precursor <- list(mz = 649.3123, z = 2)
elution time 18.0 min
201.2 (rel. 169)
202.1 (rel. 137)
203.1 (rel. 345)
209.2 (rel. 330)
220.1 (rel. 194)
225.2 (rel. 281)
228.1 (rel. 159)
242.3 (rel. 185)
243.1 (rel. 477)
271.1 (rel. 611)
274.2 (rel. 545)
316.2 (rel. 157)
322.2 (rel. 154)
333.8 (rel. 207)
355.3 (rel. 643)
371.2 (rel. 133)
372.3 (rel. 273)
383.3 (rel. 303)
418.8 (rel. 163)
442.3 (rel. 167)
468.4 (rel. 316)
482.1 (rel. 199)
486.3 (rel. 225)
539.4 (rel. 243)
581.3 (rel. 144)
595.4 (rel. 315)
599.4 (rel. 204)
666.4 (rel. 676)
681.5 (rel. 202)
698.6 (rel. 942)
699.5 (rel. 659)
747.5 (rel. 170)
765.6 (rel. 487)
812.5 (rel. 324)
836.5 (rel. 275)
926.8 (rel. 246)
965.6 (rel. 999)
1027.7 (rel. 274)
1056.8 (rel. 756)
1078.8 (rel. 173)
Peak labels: b2-H2O = 225.2; b2 = 243.1; b5^2 = 333.8; b3-NH3 = 355.3; b3 = 372.3; b6^2 = 383.3; b7^2 = 418.8; b5 = 666.4; b6-H2O = 747.5; b6 = 765.6; b7 = 836.5; y7 = 926.8
Candidate sequences:
#1 NKEM(ox)M(ox)VAMRR | 0.55
#2 NKEMM(ox)VAM(ox)RR | 0.20
#3 NKEM(ox)MVAM(ox)RR | 0.15
These differ only in where the modification sits.
Protein's organism: Homo sapiens
Measured neutral mass: 1296.610 Da

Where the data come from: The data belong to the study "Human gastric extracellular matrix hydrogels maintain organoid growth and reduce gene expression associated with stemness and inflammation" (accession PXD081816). Sample from Homo sapiens. Experimental condition: clinical group: normal; extract: chloroform/methanol precipitated protein, tryptic digest. The digesting enzyme was trypsin. What were the spectra measured on? Orbitrap Eclipse. Low-resolution MS/MS; allow 0.5 m/z on fragment masses.